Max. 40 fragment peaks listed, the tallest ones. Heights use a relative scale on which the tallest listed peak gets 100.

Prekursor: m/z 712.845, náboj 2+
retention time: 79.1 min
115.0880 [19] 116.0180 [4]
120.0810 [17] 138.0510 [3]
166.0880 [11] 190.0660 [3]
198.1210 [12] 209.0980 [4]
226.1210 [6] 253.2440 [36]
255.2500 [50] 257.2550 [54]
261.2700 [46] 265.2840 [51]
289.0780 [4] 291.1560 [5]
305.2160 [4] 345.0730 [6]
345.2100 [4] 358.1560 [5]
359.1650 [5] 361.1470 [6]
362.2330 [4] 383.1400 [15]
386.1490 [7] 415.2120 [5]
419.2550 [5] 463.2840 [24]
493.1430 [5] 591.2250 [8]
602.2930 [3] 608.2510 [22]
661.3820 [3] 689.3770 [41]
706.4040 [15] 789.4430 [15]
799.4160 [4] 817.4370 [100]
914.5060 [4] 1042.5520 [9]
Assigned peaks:
- immonium F, 120.0810
- y1, 166.0880
- QP internal, 226.1210
- whole tag, 305.2160
- b1, 362.2330
- y3, 383.1400
- PQC[Carbamidomethyl] internal, 386.1490
- b2, 463.2840
- y5-17, 591.2250
- y5, 608.2510
- a4, 661.3820
- b4, 689.3770
- a5, 789.4430
- b5-18, 799.4160
- b5, 817.4370
- b6, 914.5060
- b7, 1042.5520
Potential peptides:
#1 [TMTpro]-GTPEQPQC[Carbamidomethyl]GF [99%]
Modifications: a TMTpro tag on the N-terminus and carbamidomethylation on C8
Molecular formula: C55[13C]7H94N14[15N]2O20S
Theoretical neutral mass: 1423.6727 Da
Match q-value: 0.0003
Residues the ladder does not order: P3-E4, C8-G9

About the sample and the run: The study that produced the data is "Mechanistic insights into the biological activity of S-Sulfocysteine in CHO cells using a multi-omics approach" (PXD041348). The sample is from Cricetulus griseus. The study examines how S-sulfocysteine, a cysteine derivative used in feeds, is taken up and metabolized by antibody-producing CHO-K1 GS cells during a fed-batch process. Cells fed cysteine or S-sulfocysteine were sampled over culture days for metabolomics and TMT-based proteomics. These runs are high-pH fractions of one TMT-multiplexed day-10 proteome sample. Sample conditions: run type: fraction series; strain: CHO-K1 GS; material: cells; extract: tryptic peptides, high pH reversed-phase fraction; fraction: fraction 1. The digest was prepared with trypsin. The data come from timsTOF Pro.